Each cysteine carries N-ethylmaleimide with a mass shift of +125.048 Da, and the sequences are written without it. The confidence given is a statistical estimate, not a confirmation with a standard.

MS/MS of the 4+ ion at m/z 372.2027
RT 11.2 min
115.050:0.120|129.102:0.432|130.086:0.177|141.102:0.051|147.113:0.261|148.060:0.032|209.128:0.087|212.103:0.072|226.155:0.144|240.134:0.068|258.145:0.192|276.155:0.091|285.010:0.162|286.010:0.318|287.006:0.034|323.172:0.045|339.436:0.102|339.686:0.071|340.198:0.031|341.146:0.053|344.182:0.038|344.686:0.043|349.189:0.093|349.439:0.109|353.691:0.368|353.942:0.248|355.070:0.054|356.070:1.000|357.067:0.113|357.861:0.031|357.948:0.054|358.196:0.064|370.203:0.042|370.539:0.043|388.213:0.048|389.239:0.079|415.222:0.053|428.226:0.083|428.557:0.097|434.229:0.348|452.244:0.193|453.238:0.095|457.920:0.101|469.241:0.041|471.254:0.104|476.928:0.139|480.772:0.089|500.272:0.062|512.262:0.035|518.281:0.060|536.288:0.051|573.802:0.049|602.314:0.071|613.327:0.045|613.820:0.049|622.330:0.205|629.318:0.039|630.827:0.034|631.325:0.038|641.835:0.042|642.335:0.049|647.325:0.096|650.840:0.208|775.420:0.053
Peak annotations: 147.113: y1 | 276.155: y2 | 389.239: y3 | 518.281: y4 | 647.325: y5 | 775.420: y6 | 388.213: y6 2+ | 573.802: y8 2+ | 630.827: y9 2+ | 453.238: y10 3+ | 226.155: b2 | 340.198: b3 | 469.241: b4 | 129.102: y1-H2O | 130.086: y1-NH3 | 258.145: y2-H2O | 500.272: y4-H2O | 629.318: y5-H2O | 209.128: b2-NH3 | 323.172: b3-NH3 | 341.146: int PNE | 631.325: y9 2+ 13C
Hits: {"KPNEK(gg)KEELEK": 0.95}
PTMs: a diglycine remnant of ubiquitin on K5; Formula: C63H108N18O23; Calculated mass: 1484.7835 Da; Error: -1.2 ppm; Share of listed intensity explained: 29%; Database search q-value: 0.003; Source protein: Uncharacterized protein F13E6.1 (F13E6.1, P55326); Residues: 7-17; Residues the ladder does not order: none

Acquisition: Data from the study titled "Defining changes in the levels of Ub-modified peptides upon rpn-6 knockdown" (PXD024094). Species of origin: Caenorhabditis elegans. Study of how proteasome loss changes ubiquitinated peptides in young adult Caenorhabditis elegans. Day-5 adult worms were fed control vector RNAi or rpn-6 RNAi, and diGly-modified peptides were enriched and quantified label-free. Sample conditions: material: whole worms; genotype: wild type; time: day 5 of adulthood; extract: diGly (K-ε-GG) peptide enrichment; treatment: rpn-6 RNAi. The protease used was trypsin. Instrument: Q Exactive HF (fragmentation by HCD).